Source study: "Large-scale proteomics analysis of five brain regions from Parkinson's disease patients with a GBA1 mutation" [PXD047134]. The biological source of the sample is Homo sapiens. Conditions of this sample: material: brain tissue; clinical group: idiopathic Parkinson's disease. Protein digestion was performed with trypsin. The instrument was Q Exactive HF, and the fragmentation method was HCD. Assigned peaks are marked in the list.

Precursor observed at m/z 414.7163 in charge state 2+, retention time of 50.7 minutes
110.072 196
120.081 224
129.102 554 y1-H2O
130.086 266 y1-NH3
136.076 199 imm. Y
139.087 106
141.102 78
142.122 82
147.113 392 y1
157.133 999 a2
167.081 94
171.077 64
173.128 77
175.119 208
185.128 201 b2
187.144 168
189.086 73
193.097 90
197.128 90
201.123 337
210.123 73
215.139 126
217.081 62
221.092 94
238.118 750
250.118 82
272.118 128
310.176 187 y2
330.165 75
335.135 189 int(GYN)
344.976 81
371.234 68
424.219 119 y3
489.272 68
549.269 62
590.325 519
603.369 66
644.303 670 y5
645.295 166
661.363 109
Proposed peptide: ALGYNYK
Est. probability: 0.98
Modified residues: none; Intensity explained: 46%; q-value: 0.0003; Species: Homo sapiens; Order taken from the database: A1-L2, G3-Y4